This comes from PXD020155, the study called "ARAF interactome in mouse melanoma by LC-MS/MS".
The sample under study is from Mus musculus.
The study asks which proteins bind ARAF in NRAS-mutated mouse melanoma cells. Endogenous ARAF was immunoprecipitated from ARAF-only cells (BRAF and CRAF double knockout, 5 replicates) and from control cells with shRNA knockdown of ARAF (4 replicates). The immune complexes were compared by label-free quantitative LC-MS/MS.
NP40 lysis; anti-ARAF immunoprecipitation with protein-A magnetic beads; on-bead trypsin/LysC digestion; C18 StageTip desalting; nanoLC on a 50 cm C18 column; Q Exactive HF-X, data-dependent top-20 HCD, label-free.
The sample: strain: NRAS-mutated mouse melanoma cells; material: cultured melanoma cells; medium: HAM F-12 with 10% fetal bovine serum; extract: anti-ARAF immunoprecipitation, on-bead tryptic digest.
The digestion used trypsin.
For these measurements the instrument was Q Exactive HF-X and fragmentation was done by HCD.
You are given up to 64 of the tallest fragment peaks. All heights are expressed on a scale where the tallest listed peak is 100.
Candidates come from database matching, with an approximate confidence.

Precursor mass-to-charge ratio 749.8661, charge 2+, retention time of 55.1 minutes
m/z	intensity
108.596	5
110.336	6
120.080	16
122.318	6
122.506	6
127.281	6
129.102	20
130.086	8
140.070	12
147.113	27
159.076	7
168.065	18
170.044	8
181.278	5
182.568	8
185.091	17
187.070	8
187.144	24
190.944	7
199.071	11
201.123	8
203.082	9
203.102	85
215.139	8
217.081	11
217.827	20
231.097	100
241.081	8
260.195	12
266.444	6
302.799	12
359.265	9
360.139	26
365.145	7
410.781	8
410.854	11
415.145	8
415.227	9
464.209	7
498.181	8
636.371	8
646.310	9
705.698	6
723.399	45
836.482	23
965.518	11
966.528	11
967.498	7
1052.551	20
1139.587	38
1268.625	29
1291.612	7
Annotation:
| m/z | ion |
|---|---|
| 147.113 | y1 |
| 260.195 | y2 |
| 359.265 | y3 |
| 636.371 | y5 |
| 723.399 | y6 |
| 836.482 | y7 |
| 965.518 | y8 |
| 1052.551 | y9 |
| 1139.587 | y10 |
| 1268.625 | y11 |
| 231.097 | b2 |
| 360.139 | b3 |
| 129.102 | y1-H2O |
| 130.086 | y1-NH3 |
| 203.102 | a2 |
| 199.071 | internal ES-H2O |
| 201.123 | internal LS |
| 217.081 | internal ES |
| 365.145 | internal SNY |
| 464.209 | internal SNYV |
| 966.528 | y8 M+1 |
Peptide call: TEESSELSNYVIK - 0.99
PTMs: none
Chemical formula: C64H103N15O26
Mass error: -1.5 ppm
Explained intensity: 64%
Bonds covered: 10 of 12
From protein: YEATS domain-containing protein 2 (Yeats2, Q3TUF7)
Protein positions: 1116-1128
Order not fixed by the main ion series: T1-E2, N9-Y10